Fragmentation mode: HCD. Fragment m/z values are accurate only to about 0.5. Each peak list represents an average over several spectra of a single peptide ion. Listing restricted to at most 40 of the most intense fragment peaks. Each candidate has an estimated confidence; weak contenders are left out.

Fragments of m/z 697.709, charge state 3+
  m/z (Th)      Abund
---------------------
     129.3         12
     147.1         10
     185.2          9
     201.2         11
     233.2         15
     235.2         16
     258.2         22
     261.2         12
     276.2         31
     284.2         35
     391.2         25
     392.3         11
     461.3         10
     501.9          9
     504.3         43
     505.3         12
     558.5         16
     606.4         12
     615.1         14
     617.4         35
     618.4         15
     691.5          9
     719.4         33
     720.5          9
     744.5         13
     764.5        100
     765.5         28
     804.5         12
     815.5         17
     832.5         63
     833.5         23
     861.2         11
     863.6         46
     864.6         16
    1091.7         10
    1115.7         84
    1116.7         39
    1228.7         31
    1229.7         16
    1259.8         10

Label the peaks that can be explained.
y_1-H2O+ at 129.3, y_1+ at 147.1, b_5++ at 235.2, y_2-H2O+ at 258.2, y_2+ at 276.2, b_3-NH3+ at 284.2, y_3+ at 391.2, y_4+ at 504.3, y_4+ 13C at 505.3, b_11++ at 558.5, b_12++ at 615.1, y_5+ at 617.4, y_5+ 13C at 618.4, a_7+ at 691.5, b_7+ at 719.4, b_7+ 13C at 720.5, y_6+ at 764.5, y_6+ 13C at 765.5, a_8+ at 804.5, b_8-NH3+ at 815.5, b_8+ at 832.5, b_8+ 13C at 833.5, y_7+ at 863.6, y_7+ 13C at 864.6, y_9+ at 1091.7, b_11+ at 1115.7, b_11+ 13C at 1116.7, b_12+ at 1228.7, b_12+ 13C at 1229.7, y_11+ at 1259.8

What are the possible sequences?
GNEAPHIIPADIVFIIDEK, probability 99%

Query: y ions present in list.
y1, y2, y3, y4, y5, y6, y7, y9 and y11.

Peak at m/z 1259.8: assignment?
The peak at m/z 1259.8 comes from y_11+, that is, the last 11 residues (PADIVFIIDEK), charge 1+.

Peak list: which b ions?
b5, b7, b8, b11 and b12.